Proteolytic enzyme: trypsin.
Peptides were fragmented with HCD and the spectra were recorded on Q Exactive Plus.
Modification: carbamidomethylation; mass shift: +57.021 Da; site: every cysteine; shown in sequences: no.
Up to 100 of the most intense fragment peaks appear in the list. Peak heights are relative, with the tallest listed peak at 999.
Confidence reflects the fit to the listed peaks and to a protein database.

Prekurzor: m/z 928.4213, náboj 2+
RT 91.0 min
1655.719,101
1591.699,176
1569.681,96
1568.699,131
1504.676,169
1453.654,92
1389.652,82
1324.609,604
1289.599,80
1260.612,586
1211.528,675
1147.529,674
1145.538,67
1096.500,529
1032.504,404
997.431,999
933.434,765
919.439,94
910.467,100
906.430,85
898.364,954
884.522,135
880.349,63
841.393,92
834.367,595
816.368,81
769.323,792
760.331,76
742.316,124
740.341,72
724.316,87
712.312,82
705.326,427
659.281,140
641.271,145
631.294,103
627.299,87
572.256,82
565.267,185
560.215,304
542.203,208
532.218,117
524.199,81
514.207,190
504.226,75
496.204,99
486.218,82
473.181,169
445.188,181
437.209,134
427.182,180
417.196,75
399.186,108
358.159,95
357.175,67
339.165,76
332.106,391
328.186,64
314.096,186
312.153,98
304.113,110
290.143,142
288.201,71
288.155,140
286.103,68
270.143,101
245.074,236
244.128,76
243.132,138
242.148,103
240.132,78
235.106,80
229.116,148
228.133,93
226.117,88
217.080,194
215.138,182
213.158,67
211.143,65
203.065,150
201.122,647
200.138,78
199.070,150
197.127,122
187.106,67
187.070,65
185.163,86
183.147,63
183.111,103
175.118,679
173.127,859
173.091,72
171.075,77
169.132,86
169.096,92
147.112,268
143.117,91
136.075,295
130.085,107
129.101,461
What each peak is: y8+ (997.431), y7+ (898.364), a2+ (173.127), y6+ (769.323), y8-CH4SO+ (933.434), y1+ (175.118), y10+ (1211.528), y10-CH4SO+ (1147.529), b2+ (201.122), y11+ (1324.609), y7-CH4SO+ (834.367), y11-CH4SO+ (1260.612), y9+ (1096.500), y6-CH4SO+ (705.326), y9-CH4SO+ (1032.504), internal SN[+0.9840]E (332.106), internal N[+0.9840]E (245.074), internal N[+0.9840]E-CO (217.080), b5-H2O+ (514.207), internal SN[+0.9840]E-H2O (314.096), y4+ (565.267), internal EL-CO (215.138), internal LSN[+0.9840]E (445.188), internal N[+0.9840]ELD (473.181), y13-CH4SO+ (1504.676), internal SN[+0.9840] (203.065), internal LD (229.116), y2+ (290.143), b3+ (288.155), internal EL (243.132), y3+ (437.209), b7-H2O+ (742.316), b5+ (532.218), b2-H2O+ (183.111), y14+ (1655.719), b3-H2O+ (270.143), internal N[+0.9840]EL (358.159), b8-H2O+ (841.393), y12+ (1453.654), b6-H2O+ (627.299), y5+ (712.312), y12-CH4SO+ (1389.652), b7+ (760.331), a5+ (504.226), internal EG (187.070), internal LDV (328.186), y7-H2O+ (880.349)
Match: SLSN[+0.9840]ELDVVEGM[+15.9949]QFDR 99%
Mods: deamidation on N4 and oxidation on M12
Molecular formula: C77H122N20O31S
Calculated mass: 1854.8306 Da
Error: -1.4 ppm
Share of listed intensity explained: 71%
Residues whose order the peaks leave open: S1-L2